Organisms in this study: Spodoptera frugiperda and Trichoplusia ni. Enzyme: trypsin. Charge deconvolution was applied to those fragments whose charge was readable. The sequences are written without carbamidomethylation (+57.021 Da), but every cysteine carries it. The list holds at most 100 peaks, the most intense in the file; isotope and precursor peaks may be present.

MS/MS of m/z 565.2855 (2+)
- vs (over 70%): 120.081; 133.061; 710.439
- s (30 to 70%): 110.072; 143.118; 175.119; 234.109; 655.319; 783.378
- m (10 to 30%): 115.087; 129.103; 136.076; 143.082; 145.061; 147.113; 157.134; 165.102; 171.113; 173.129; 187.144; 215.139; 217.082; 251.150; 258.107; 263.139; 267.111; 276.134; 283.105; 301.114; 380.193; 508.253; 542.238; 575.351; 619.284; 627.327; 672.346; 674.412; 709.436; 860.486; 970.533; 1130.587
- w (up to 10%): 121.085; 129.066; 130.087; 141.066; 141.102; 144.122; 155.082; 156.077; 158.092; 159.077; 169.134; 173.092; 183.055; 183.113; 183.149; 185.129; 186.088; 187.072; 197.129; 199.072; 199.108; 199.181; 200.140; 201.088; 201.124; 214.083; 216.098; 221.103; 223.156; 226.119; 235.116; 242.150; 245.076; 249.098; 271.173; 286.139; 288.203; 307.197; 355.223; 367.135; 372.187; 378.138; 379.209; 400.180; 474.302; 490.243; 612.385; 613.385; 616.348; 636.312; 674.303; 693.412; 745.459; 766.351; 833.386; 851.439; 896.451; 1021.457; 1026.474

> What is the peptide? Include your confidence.
FQEHLQLTN, 99%

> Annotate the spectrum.
133.061 y1, 234.109 y2, 276.134 b2, 542.238 b4, 655.319 b5, 783.378 b6, 216.098 y2-H2O, 217.082 y2-NH3, 766.351 b6-NH3, 627.327 a5, 379.209 internal HLQ, 380.193 internal EHL, 508.253 internal QEHL, 110.072 immonium H, 120.081 immonium F, 121.085 immonium F+i

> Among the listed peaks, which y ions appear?
y1 and y2.